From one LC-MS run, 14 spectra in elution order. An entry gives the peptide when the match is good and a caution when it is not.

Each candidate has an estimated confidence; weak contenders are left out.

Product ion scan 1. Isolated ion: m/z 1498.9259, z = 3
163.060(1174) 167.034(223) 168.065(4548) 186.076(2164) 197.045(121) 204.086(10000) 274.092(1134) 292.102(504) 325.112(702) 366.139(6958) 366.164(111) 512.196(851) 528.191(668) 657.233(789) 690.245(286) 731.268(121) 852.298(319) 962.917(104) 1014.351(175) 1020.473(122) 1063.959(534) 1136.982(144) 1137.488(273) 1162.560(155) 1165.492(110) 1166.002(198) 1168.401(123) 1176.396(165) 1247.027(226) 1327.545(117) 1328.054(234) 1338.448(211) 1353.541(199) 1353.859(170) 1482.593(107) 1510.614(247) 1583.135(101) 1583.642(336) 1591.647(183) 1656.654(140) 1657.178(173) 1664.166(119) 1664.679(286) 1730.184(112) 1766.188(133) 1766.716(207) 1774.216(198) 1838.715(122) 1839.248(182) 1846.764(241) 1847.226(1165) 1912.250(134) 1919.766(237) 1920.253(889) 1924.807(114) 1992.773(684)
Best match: no reliable match

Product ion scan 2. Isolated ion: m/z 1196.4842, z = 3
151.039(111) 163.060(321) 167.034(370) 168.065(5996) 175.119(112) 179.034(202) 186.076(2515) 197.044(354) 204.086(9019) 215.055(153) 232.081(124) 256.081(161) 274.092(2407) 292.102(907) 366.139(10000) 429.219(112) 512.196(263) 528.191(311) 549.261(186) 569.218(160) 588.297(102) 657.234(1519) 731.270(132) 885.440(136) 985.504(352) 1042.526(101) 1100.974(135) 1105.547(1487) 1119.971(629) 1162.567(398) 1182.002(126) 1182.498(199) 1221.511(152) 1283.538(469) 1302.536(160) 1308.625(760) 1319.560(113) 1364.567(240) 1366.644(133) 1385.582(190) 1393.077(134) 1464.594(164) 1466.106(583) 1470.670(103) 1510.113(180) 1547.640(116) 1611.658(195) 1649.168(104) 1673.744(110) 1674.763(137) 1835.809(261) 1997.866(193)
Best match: unknown

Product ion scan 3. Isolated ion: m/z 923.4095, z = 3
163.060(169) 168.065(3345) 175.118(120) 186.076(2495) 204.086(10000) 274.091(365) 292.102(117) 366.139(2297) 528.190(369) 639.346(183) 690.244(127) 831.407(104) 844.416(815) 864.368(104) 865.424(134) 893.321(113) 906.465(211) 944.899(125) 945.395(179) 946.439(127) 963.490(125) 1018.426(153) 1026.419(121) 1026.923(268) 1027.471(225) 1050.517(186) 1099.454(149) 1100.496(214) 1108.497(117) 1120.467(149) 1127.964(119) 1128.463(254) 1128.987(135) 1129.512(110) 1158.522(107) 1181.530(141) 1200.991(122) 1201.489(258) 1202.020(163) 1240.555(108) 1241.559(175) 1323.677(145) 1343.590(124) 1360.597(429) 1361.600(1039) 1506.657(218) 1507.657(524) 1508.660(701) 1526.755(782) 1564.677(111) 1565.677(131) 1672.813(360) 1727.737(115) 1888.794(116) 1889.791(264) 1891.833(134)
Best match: no reliable match

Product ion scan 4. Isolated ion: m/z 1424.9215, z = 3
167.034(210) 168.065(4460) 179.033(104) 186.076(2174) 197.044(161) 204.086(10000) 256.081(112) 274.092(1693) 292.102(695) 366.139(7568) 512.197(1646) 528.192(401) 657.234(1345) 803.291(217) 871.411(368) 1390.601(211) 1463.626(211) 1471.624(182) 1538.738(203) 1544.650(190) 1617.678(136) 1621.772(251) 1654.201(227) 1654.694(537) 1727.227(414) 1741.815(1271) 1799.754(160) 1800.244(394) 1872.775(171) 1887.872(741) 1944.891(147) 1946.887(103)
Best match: no confident match

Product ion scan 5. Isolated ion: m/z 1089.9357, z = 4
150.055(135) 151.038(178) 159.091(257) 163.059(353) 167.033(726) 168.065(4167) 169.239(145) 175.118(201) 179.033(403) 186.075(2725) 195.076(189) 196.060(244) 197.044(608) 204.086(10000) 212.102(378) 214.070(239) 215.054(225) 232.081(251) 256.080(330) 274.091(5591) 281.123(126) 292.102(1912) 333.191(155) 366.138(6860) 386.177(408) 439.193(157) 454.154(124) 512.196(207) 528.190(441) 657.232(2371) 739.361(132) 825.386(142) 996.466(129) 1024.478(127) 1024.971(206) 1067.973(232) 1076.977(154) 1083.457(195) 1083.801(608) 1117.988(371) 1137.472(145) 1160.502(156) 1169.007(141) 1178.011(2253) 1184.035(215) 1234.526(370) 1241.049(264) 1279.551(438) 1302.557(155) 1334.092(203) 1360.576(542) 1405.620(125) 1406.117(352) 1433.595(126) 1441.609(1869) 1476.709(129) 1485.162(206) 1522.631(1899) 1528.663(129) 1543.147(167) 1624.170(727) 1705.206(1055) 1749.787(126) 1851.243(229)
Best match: no confident match

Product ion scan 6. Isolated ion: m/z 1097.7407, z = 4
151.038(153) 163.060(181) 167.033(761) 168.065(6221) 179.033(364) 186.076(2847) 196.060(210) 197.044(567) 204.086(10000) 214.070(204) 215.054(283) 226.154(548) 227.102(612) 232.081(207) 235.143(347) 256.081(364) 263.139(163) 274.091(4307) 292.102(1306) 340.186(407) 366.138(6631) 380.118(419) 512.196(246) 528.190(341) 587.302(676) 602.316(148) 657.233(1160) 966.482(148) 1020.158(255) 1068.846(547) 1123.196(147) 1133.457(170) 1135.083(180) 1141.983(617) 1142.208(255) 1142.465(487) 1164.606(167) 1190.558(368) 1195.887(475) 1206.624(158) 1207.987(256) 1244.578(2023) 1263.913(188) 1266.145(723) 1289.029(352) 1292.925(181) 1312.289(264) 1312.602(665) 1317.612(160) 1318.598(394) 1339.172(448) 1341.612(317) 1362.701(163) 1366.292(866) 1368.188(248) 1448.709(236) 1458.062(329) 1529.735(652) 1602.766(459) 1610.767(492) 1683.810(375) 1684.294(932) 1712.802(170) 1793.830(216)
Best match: not identified

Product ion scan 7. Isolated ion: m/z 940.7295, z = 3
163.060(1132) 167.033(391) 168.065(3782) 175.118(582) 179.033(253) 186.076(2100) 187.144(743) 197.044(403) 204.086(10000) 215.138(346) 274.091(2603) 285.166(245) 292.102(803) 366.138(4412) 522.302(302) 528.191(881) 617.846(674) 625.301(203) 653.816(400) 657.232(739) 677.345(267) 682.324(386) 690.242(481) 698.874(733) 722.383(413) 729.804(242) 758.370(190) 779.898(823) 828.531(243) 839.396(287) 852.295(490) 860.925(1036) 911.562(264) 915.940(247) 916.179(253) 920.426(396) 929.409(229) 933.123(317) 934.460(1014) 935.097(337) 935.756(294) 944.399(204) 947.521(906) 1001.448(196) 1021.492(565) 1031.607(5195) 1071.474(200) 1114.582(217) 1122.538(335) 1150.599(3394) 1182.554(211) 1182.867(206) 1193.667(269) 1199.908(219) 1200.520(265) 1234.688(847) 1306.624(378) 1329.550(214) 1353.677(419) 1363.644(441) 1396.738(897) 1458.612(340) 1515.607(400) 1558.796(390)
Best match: unknown

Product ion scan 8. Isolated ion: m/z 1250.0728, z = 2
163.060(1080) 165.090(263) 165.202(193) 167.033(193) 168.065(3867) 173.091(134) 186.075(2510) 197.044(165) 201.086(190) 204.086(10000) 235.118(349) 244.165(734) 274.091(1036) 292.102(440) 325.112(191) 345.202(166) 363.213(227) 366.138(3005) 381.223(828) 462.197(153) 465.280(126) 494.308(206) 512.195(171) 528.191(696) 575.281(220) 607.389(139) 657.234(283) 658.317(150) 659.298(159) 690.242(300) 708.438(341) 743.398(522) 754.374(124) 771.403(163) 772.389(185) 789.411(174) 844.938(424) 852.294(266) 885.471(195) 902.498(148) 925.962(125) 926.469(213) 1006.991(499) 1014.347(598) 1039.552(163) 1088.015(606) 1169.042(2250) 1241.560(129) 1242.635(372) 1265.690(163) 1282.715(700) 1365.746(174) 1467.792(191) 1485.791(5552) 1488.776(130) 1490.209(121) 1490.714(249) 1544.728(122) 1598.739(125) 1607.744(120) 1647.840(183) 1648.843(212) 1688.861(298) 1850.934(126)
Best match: AEFNITLIHPK carrying about 1216 Da of N-glycan of unsettled composition
How sure: good, 90%
Fragment ions:
244.165: y2
381.223: y3
494.308: y4
607.389: y5
708.438: y6
201.086: b2
462.197: b4
575.281: b5
789.411: b7
902.498: b8
1039.552: b9
363.213: y3-H2O
658.317: b6-H2O
659.298: b6-NH3
771.403: b7-H2O
772.389: b7-NH3
885.471: b8-NH3
173.091: a2
168.065: HexNAc-2H2O
186.075: HexNAc-H2O
204.086: HexNAc
366.138: HexHexNAc
528.191: Hex2HexNAc
743.398: Y1(2+)
844.938: Y2(2+)
925.962: Y3(2+)
1006.991: Y4(2+)
1088.015: Y5(2+)
1282.715: Y0
1485.791: Y1
1688.861: Y2
1850.934: Y3
235.118: internal-HP
465.280: internal-TLIH
926.469: Y3(2+) 13C

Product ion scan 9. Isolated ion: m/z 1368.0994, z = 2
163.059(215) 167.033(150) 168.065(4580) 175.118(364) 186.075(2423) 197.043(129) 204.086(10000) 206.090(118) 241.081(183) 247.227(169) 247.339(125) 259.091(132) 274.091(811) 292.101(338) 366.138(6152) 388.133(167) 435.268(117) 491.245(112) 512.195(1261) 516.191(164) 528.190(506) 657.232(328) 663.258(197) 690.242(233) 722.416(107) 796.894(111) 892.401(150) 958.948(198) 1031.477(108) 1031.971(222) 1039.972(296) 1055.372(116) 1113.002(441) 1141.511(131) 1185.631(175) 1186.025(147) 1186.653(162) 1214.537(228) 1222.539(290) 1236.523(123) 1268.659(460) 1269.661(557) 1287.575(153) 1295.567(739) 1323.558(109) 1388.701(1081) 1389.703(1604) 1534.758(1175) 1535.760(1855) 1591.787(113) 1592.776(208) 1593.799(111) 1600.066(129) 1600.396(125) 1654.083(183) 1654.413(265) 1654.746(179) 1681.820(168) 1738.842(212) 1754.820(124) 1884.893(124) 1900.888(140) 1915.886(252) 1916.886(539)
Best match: SYNVTSVLFR carrying about 1550 Da of N-glycan of unsettled composition
How sure: good, 90%
Fragment ions:
175.118: y1
435.268: y3
722.416: y6
168.065: HexNAc-2H2O
186.075: HexNAc-H2O
204.086: HexNAc
366.138: HexHexNAc
512.195: HexHexNAcFuc
528.190: Hex2HexNAc
1185.631: Y0
1388.701: Y1
1534.758: Y1+Fuc
1591.787: Y2
1915.886: Y4
1389.703: Y1 13C
1535.760: Y1+Fuc 13C
1916.886: Y4 13C

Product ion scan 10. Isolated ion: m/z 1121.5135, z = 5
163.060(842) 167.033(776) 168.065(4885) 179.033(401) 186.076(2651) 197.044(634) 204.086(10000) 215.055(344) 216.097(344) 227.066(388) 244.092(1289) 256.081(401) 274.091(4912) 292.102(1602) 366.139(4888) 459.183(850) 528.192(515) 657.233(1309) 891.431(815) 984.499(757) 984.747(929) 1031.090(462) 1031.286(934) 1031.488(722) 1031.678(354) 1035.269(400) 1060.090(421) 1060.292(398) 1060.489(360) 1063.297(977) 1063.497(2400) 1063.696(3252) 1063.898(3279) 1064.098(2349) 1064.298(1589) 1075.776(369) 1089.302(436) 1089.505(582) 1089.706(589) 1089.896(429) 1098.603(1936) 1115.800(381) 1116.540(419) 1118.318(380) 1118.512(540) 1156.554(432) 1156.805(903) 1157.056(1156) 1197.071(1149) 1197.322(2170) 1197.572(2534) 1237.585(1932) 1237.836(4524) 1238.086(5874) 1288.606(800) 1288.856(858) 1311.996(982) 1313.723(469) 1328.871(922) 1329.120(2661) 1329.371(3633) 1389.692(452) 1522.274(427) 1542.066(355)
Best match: not identified

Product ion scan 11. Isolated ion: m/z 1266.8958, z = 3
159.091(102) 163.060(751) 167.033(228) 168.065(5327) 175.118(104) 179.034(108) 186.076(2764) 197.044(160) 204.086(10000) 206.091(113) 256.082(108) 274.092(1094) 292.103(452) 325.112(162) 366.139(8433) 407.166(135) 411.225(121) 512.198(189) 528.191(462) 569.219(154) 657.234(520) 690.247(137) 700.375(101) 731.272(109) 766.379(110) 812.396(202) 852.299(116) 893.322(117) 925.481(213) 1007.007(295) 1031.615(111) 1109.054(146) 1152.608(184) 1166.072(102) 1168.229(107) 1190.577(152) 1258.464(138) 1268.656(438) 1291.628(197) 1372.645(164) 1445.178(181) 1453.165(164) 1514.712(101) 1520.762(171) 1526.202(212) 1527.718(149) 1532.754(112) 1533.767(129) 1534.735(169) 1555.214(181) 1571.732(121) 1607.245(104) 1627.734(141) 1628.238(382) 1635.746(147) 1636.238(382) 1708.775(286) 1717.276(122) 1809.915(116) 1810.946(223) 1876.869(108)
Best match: LNDTTLQVLNTWYTK, glycosylated (about 1988 Da of glycan, composition uncertain), taking the precursor as the M+1 isotope peak
How sure: good, 90%
Fragment ions:
411.225: y3
812.396: y6
925.481: y7
1152.608: y9
168.065: HexNAc-2H2O
186.076: HexNAc-H2O
204.086: HexNAc
366.139: HexHexNAc
528.191: Hex2HexNAc
1007.007: Y1(2+)
1809.915: Y0
159.091: imm(W)

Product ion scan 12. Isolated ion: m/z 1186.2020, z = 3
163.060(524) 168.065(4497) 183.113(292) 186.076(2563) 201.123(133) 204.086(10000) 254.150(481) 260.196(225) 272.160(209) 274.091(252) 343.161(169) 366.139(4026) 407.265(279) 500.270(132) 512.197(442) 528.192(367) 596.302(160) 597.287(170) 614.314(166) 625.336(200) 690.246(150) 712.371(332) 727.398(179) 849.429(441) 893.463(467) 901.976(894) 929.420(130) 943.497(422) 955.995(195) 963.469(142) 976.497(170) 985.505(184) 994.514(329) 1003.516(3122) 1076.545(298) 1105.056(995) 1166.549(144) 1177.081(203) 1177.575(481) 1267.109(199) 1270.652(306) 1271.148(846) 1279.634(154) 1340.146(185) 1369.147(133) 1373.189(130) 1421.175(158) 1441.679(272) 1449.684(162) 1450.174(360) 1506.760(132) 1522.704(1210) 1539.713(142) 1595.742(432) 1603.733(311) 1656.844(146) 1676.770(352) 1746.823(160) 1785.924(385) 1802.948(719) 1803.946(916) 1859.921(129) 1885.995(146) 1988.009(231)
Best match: LSALDNLLNHSSMFLK, glycosylated (about 1753 Da of glycan, composition uncertain), taking the precursor as the M+1 isotope peak
How sure: good, 90%
Fragment ions:
260.196: y2
407.265: y3
625.336: y5
712.371: y6
849.429: y7
963.469: y8
1076.545: y9
201.123: b2
272.160: b3
500.270: b5
614.314: b6
727.398: b7
1656.844: b15
183.113: b2-H2O
254.150: b3-H2O
596.302: b6-H2O
597.287: b6-NH3
168.065: HexNAc-2H2O
186.076: HexNAc-H2O
204.086: HexNAc
366.139: HexHexNAc
512.197: HexHexNAcFuc
528.192: Hex2HexNAc
901.976: Y0(2+)
1003.516: Y1(2+)
1105.056: Y2(2+)
1267.109: Y4(2+)
1802.948: Y0
343.161: internal-LDN
1803.946: Y0 13C

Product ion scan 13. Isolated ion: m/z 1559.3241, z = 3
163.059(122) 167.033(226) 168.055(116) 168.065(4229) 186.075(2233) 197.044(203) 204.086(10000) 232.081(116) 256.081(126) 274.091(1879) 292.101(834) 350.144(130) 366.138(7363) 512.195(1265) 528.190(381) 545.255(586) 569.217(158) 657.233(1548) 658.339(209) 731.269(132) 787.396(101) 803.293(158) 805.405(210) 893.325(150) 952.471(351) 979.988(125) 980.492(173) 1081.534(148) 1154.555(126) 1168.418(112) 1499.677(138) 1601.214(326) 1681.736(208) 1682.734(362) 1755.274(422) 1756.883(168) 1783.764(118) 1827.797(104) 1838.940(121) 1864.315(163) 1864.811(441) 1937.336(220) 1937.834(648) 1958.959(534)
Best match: YLGN[+2919.0419]ATAIFFLPDEGK at M+1
How sure: good, 90%
Fragment ions:
545.255: y5
658.339: y6
805.405: y7
952.471: y8
787.396: b8-NH3
1081.534: b10-NH3
168.065: HexNAc-2H2O
186.075: HexNAc-H2O
204.086: HexNAc
274.091: NeuAc-H2O
292.101: NeuAc
366.138: HexHexNAc
512.195: HexHexNAcFuc
528.190: Hex2HexNAc
657.233: HexHexNAcNeuAc
979.988: Y1(2+)
1154.555: Y2+Fuc(2+)
1958.959: Y1
980.492: Y1(2+) 13C

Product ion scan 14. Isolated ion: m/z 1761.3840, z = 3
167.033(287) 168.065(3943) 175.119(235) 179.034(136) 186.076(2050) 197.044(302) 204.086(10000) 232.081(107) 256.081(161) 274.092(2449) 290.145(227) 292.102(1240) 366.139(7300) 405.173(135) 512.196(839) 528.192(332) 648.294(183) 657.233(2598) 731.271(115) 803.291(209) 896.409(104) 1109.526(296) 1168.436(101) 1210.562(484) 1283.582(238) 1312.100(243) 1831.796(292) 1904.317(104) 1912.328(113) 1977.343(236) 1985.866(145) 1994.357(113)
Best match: SLGSGGSVSQLFSNFTGSVDDR plus an N-glycan near 3065 Da; its composition is open
How sure: good, 90%
Fragment ions:
175.119: y1
290.145: y2
405.173: y3
648.294: y6
896.409: y8
168.065: HexNAc-2H2O
186.076: HexNAc-H2O
204.086: HexNAc
274.092: NeuAc-H2O
292.102: NeuAc
366.139: HexHexNAc
512.196: HexHexNAcFuc
528.192: Hex2HexNAc
657.233: HexHexNAcNeuAc
1210.562: Y1(2+)
1283.582: Y1+Fuc(2+)
1312.100: Y2(2+)

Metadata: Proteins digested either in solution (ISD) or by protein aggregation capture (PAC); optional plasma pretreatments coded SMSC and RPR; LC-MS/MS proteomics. The digestion used trypsin. These are HCD spectra.